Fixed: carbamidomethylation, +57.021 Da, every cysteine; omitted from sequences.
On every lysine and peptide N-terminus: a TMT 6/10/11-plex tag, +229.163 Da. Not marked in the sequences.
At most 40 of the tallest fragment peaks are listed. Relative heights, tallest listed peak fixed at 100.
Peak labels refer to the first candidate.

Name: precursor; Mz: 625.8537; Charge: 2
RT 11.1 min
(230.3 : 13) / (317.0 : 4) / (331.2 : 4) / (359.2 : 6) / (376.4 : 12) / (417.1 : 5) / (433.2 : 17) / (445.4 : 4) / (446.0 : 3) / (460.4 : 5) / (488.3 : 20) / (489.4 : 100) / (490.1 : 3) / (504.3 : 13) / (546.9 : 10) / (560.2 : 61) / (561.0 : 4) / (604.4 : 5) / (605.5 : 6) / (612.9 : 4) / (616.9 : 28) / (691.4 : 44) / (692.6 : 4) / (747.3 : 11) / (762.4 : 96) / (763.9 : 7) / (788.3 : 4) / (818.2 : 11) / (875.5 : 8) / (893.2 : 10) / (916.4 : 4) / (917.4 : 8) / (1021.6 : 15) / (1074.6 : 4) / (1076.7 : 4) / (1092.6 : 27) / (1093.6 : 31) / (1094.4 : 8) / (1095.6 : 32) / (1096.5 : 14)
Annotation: 489.4 -> y(2), 762.4 -> b(5), 560.2 -> b(3), 691.4 -> y(4), 616.9 -> precursor-H2O++, 376.4 -> y(1), 875.5 -> b(6), 917.4 -> y(6)-NH3, 604.4 -> y(3), 445.4 -> b(2), 916.4 -> y(6)-H2O, 692.6 -> y(4) M+1
Sequence: SQDSDLK
Certainty: 99%
PTMs: only the fixed ones | Share of listed intensity explained: 56% | Backbone bonds with an ion: 5 of 6 | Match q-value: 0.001

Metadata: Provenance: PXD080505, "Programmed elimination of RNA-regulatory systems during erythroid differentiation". The study covers Homo sapiens and Mus musculus. Recorded for this sample: material: sorted blood reticulocytes; method: TMT multiplexed, SPS-MS3 with FAIMS; fraction: BPRP fraction 08. Enzymatic digestion was performed using trypsin. Fragmentation was done with CID. Fragment m/z values are accurate only to about 0.5.